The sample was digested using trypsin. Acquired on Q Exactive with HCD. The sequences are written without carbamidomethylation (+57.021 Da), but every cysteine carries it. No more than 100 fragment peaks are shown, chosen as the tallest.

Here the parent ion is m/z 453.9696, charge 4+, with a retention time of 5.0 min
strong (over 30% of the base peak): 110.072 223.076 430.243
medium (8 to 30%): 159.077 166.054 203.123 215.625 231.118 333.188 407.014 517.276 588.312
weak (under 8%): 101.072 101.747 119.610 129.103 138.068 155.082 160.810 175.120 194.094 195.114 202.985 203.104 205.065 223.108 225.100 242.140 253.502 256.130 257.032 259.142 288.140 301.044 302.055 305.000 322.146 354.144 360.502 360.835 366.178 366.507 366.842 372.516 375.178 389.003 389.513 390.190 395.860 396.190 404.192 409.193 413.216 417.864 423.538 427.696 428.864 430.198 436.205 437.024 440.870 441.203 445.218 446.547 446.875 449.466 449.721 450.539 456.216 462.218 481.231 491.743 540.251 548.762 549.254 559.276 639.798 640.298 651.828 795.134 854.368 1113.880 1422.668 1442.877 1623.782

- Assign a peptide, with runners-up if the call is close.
  HSERETNKDQASPGTR, 99%

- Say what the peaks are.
  Imm-Q	101.072
Imm-H	110.072
y1	175.120
y4^2	215.625
b2	225.100
int(ASP)	256.130
y5^2	259.142
y3	333.188
b3	354.144
b9^3	366.507
b9^3 M+1	366.842
b10^3	409.193
y4-17	413.216
b7^2	427.696
y4	430.243
p-18^4	449.466
p-17^4	449.721
b8^2	491.743
y5	517.276
b9-18^2	540.251
b9^2	549.254
y15^3	559.276
y6	588.312
b11-18^2	639.798
b11-17^2	640.298

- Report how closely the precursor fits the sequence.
  The deviation from the calculated m/z of 453.9700 is -1.0 ppm.

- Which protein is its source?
  AP-3 complex subunit delta (AXG93_436s1060, A0A176VCI2), residues 898 to 913 (not unique: other genes encoding it, 1).

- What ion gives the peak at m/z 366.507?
  m/z 366.507: b9^3, the first 9 residues (HSERETNKD), charge 3+.